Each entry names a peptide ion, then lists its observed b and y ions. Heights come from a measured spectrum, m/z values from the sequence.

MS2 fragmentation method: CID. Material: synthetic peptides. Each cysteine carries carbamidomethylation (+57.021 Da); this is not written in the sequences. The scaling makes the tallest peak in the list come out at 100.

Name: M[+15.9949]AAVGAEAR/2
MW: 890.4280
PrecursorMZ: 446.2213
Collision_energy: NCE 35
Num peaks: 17
175.119 25 y_1
219.080 38 b_2
246.156 24 y_2
252.132 2 y_5^2+
290.117 42 b_3
337.185 1 y_7^2+
372.704 2 y_8^2+
389.185 67 b_4
446.207 18 b_5
446.236 18 y_4
503.257 100 y_5
517.244 5 b_6
602.326 66 y_6
646.286 4 b_7
673.363 25 y_7
717.324 6 b_8
744.400 6 y_8

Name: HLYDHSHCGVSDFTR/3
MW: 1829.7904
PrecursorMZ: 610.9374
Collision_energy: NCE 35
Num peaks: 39
175.119 1 y_1
212.121 1 y_3^2+
251.150 21 b_2
269.635 1 y_4^2+
276.167 2 y_2
313.151 1 y_5^2+
333.653 3 b_5^2+
377.169 2 b_6^2+
391.196 1 y_7^2+
414.214 4 b_3
423.235 23 y_3
445.699 10 b_7^2+
471.211 5 y_8^2+
525.714 18 b_8^2+
529.241 25 b_4
538.262 6 y_4
539.740 20 y_9^2+
554.225 13 b_9^2+
603.759 10 b_10^2+
625.294 16 y_5
647.275 2 b_11^2+
651.786 28 y_11^2+
666.299 9 b_5
704.789 15 b_12^2+
709.299 8 y_12^2+
724.362 3 y_6
753.331 7 b_6
778.323 4 b_13^2+
781.384 42 y_7
790.831 100 y_13^2+
828.847 4 b_14^2+
847.373 31 y_14^2+
890.390 5 b_7
941.415 24 y_8
1050.421 1 b_8
1078.474 4 y_9
1165.505 2 y_10
1206.511 1 b_10
1302.564 1 y_11

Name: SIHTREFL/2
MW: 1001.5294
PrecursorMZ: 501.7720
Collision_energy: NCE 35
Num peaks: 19
201.123 1 b_2
220.119 1 b_4^2+
279.170 2 y_2
298.169 1 b_5^2+
333.184 1 y_5^2+
338.182 6 b_3
362.690 4 b_6^2+
401.714 100 y_6^2+
408.213 1 y_3
436.225 20 b_7^2+
439.230 2 b_4
458.256 2 y_7^2+
564.314 4 y_4
595.331 2 b_5
665.362 19 y_5
724.374 5 b_6
802.421 15 y_6
871.442 2 b_7
915.505 1 y_7

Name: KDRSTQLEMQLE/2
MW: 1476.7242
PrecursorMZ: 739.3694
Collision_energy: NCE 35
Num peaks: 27
244.129 2 b_2
261.145 4 y_2
389.203 6 y_3
400.230 3 b_3
415.230 2 b_7^2+
479.751 6 b_8^2+
487.262 2 b_4
520.244 6 y_4
545.271 10 b_9^2+
588.310 3 b_5
609.301 43 b_10^2+
617.808 2 y_10^2+
649.286 6 y_5
665.843 100 b_11^2+
675.322 5 y_11^2+
716.369 15 b_6
762.370 2 y_6
829.453 27 b_7
890.429 1 y_7
958.495 41 b_8
991.477 1 y_8
1078.509 1 y_9
1089.536 24 b_9
1217.594 10 b_10
1234.610 7 y_10
1330.678 1 b_11
1349.637 5 y_11

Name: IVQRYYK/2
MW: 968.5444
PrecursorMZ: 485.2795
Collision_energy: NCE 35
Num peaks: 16
147.113 7 y_1
213.160 14 b_2
249.163 1 b_4^2+
310.176 9 y_2
330.695 1 b_5^2+
341.218 3 b_3
379.203 19 y_5^2+
412.227 2 b_6^2+
428.737 52 y_6^2+
473.239 5 y_3
497.319 8 b_4
629.341 18 y_4
660.383 21 b_5
757.399 100 y_5
823.446 72 b_6
856.468 15 y_6

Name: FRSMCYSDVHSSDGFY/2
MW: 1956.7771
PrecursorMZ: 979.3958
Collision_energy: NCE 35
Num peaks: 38
304.177 1 b_2
329.150 1 y_2
386.171 1 y_3
391.209 1 b_3
456.198 1 y_8^2+
501.198 1 y_4
522.249 2 b_4
524.205 1 b_8^2+
557.228 1 y_10^2+
588.230 3 y_5
642.268 5 b_10^2+
675.262 7 y_6
682.280 5 b_5
685.784 9 b_11^2+
729.300 6 b_12^2+
784.295 1 y_13^2+
786.814 74 b_13^2+
812.321 37 y_7
815.325 36 b_14^2+
845.343 9 b_6
888.859 100 b_15^2+
905.862 4 y_15^2+
911.389 31 y_8
932.375 6 b_7
1026.416 4 y_9
1047.402 67 b_8
1113.448 6 y_10
1146.471 49 b_9
1276.512 3 y_11
1283.530 43 b_10
1370.562 9 b_11
1436.542 2 y_12
1457.594 1 b_12
1567.583 1 y_13
1572.621 1 b_13
1629.642 1 b_14
1654.615 2 y_14
1776.710 1 b_15

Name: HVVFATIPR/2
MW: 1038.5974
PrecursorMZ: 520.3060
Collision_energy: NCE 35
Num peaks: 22
237.135 68 b_2
243.655 1 y_4^2+
272.172 6 y_2
277.658 1 b_5^2+
279.174 1 y_5^2+
328.182 1 b_6^2+
336.203 16 b_3
384.724 1 b_7^2+
385.256 4 y_3
402.242 1 y_7^2+
433.250 1 b_8^2+
451.777 1 y_8^2+
483.271 7 b_4
486.303 12 y_4
554.309 6 b_5
557.341 19 y_5
655.356 3 b_6
704.409 63 y_6
768.440 4 b_7
803.477 100 y_7
865.493 1 b_8
902.546 30 y_8

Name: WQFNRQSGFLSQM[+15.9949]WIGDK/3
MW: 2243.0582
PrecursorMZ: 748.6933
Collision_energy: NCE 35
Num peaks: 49
216.626 1 y_4^2+
262.140 2 y_2
309.666 1 y_5^2+
315.145 7 b_2
319.161 16 y_3
366.682 1 b_5^2+
383.184 1 y_6^2+
432.245 9 y_4
447.213 4 y_7^2+
462.214 2 b_3
474.228 3 b_7^2+
490.729 5 y_8^2+
502.738 3 b_8^2+
547.271 12 y_9^2+
576.257 14 b_4
576.273 14 b_9^2+
618.325 23 y_5
620.805 5 y_10^2+
632.815 27 b_10^2+
649.316 3 y_11^2+
676.331 7 b_11^2+
692.832 5 y_12^2+
732.358 7 b_5
740.360 18 b_12^2+
756.861 1 y_13^2+
765.360 14 y_6
813.878 14 b_13^2+
834.912 5 y_14^2+
860.416 4 b_6
891.933 7 y_15^2+
893.419 18 y_7
906.917 15 b_14^2+
947.448 3 b_7
963.459 48 b_15^2+
965.467 100 y_16^2+
980.451 50 y_8
991.970 10 b_16^2+
1004.470 3 b_8
1029.497 8 y_17^2+
1093.535 14 y_9
1151.538 8 b_9
1240.603 2 y_10
1264.622 8 b_10
1297.625 3 y_11
1351.654 2 b_11
1384.657 1 y_12
1479.713 1 b_12
1512.715 1 y_13
1668.816 1 y_14

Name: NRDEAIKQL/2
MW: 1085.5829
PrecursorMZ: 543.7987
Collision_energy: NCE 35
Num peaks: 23
251.173 1 y_4^2+
258.114 1 b_4^2+
260.160 15 y_2
271.151 2 b_2
293.633 1 b_5^2+
350.175 1 b_6^2+
351.213 1 y_6^2+
386.178 8 b_3
388.255 18 y_3
408.727 1 y_7^2+
414.222 2 b_7^2+
478.251 54 b_8^2+
486.777 1 y_8^2+
501.340 3 y_4
515.221 8 b_4
572.377 3 y_5
586.258 10 b_5
699.342 60 b_6
701.419 4 y_6
816.446 2 y_7
827.437 100 b_7
955.496 1 b_8
972.547 1 y_8

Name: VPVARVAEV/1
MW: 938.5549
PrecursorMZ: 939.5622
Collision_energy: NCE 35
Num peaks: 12
296.197 1 b_3
318.166 1 y_3
367.234 2 b_4
417.234 1 y_4
523.335 16 b_5
573.336 2 y_5
622.404 4 b_6
644.373 4 y_6
693.441 7 b_7
743.441 3 y_7
822.483 81 b_8
840.494 100 y_8

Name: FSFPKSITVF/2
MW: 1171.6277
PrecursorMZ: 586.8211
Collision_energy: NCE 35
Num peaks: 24
166.086 6 y_1
235.108 8 b_2
265.155 15 y_2
304.166 1 b_5^2+
366.202 3 y_3
382.176 11 b_3
396.237 1 y_7^2+
404.224 1 b_7^2+
454.747 7 b_8^2+
469.771 29 y_8^2+
479.229 4 b_4
479.286 4 y_4
504.282 59 b_9^2+
513.287 1 y_9^2+
566.318 1 y_5
607.324 2 b_5
694.356 3 b_6
694.413 3 y_6
791.466 55 y_7
807.440 14 b_7
908.488 48 b_8
938.535 16 y_8
1007.556 100 b_9
1025.567 1 y_9